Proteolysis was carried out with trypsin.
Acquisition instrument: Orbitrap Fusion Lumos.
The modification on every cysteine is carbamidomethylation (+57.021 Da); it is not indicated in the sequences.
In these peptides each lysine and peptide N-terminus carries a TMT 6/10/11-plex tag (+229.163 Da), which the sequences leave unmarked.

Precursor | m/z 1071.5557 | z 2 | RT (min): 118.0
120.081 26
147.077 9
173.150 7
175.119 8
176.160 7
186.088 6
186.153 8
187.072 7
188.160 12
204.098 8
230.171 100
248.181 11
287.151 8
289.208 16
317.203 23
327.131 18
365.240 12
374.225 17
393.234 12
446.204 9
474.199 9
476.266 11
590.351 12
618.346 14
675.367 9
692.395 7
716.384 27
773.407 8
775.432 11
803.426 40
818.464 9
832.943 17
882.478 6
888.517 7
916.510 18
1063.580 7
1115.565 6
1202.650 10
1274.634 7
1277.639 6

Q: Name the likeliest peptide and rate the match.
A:
  SGPFGQIFRPDNFVFGQ, probability 0.99

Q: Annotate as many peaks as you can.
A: 120.081 [imm F] | 147.077 [y1] | 186.088 [y2-H2O] | 187.072 [y2-NH3] | 204.098 [y2] | 230.171 [cleaved tag] | 289.208 [a1] | 317.203 [b1] | 327.131 [PDN internal] | 374.225 [b2] | 474.199 [PDNF internal] | 590.351 [a4] | 618.346 [b4] | 675.367 [b5] | 716.384 [b11²⁺] | 773.407 [b12²⁺] | 775.432 [a6] | 803.426 [b6] | 888.517 [a7] | 916.510 [b7] | 1063.580 [b8] | 1202.650 [b9-NH3]

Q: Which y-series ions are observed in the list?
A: y1 and y2.

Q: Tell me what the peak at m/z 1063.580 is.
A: The signal at m/z 1063.580 corresponds to b8, namely the first 8 residues (SGPFGQIF), charge 1+.

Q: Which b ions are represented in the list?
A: b1, b2, b4, b5, b6, b7, b8, b11 and b12.

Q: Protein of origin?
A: Tubulin beta-4A chain (Tubb4a, Q9D6F9), residues 78 to 94; number of other genes with the same peptide: 4.